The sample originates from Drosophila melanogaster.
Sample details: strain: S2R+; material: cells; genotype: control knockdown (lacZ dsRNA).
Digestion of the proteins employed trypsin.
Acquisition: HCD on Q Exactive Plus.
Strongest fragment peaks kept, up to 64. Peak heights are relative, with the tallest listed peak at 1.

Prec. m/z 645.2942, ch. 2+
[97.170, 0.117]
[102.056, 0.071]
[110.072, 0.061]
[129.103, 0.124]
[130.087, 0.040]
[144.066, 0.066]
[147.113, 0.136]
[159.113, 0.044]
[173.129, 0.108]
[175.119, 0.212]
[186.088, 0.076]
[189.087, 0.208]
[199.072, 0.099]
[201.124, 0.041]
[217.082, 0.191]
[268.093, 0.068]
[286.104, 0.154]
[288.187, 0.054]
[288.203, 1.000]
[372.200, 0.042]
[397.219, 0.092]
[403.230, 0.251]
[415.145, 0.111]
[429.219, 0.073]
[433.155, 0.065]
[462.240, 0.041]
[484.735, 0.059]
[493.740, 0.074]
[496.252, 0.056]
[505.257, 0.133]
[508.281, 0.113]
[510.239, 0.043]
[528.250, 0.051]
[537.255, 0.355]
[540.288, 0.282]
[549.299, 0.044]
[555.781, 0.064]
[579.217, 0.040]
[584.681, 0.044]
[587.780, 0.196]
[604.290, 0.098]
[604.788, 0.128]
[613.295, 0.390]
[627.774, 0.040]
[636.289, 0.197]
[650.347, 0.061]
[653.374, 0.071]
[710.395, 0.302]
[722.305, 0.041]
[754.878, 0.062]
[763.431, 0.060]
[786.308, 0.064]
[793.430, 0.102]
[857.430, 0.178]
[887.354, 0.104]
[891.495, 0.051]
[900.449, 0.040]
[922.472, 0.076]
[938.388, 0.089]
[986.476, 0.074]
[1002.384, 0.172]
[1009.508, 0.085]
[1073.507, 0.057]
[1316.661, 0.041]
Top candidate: DTSEM[+15.9949]GLHDLR - 99%
Modified residues: oxidation on M5
Calculated monoisotopic mass: 1288.5718 Da
Precursor error: +1.6 ppm
Matched intensity: 74%
Bond coverage: 10 of 10
Matched peaks: 175.119 = y1 | 288.203 = y2 | 403.230 = y3 | 540.288 = y4 | 653.374 = y5 | 710.395 = y6 | 857.430 = y7 | 429.219 = y7^2+ | 986.476 = y8 | 493.740 = y8^2+ | 1073.507 = y9 | 537.255 = y9^2+ | 587.780 = y10^2+ | 217.082 = b2 | 433.155 = b4 | 887.354 = b8 | 1002.384 = b9 | 793.430 = y7-64 | 397.219 = y7-64^2+ | 922.472 = y8-64 | 484.735 = y8-18^2+ | 1009.508 = y9-64 | 505.257 = y9-64^2+ | 528.250 = y9-18^2+ | 555.781 = y10-64^2+ | 199.072 = b2-18 | 286.104 = b3-18 | 415.145 = b4-18 | 938.388 = b9-64 | 189.087 = a2 | 613.295 = prec-64^2+ | 636.289 = prec-18^2+ | 102.056 = imm E | 110.072 = imm H